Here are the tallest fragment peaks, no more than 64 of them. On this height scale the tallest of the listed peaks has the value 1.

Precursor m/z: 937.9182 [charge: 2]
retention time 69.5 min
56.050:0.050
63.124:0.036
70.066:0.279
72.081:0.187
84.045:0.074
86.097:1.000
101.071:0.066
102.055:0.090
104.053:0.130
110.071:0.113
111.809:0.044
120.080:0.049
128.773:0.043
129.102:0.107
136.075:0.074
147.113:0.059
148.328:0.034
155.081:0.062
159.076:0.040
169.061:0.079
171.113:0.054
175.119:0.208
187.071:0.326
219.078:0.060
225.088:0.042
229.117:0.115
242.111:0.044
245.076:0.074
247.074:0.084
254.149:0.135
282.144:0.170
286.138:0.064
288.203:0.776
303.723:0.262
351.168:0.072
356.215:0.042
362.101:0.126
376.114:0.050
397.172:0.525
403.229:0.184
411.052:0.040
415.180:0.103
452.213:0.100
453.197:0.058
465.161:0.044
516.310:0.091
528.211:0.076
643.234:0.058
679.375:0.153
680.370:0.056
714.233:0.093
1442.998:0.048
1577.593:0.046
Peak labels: 175.12 = y1+ +R; 288.20 = y2+ +L; 403.23 = y3+ +D; 516.31 = y4+ +L; 679.38 = y5+ +Y; 187.07 = b2+ +EG; 415.18 = b4+ +LD; 169.06 = b2-H2O+; 282.14 = b3-H2O+; 397.17 = b4-H2O+; 528.21 = b5-H2O+; 643.23 = b6-H2O+; 102.06 = a1+; 159.08 = a2+; 171.11 = internal GL; 219.08 = internal DM-CO; 229.12 = internal LD; 245.08 = internal DE; 247.07 = internal DM; 286.14 = internal GLD; 362.10 = internal DMD; 376.11 = internal MDE; 465.16 = internal DEYG; 84.05 = imm. E-H2O; 86.10 = imm. L/I; 104.05 = imm. M; 136.08 = imm. Y
Interpretation: EGLDMDEYGWYLDLR
Match confidence: near certain, 99%
Formula: C84H119N19O28S | Calculated mass: 1873.8193 Da | Precursor mass error: +1.4 ppm | Matched intensity: 69% | Cleavages seen: 7 of 14 | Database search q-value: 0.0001 | Source protein: Asparagine--tRNA ligase (asnS, A0A3F3H614) | Taxon: Fructobacillus tropaeoli

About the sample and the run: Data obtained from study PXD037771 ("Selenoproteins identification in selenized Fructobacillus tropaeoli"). Organism of origin: Fructobacillus tropaeoli. Sample details: strain: CRL 2034; material: cell-free extract; medium: MRSf; time: 24 h growth; extract: size-exclusion chromatography selenium peak fraction, trypsin digest. Cleaved with trypsin. Precursors were fragmented using HCD; instrument: Q Exactive HF.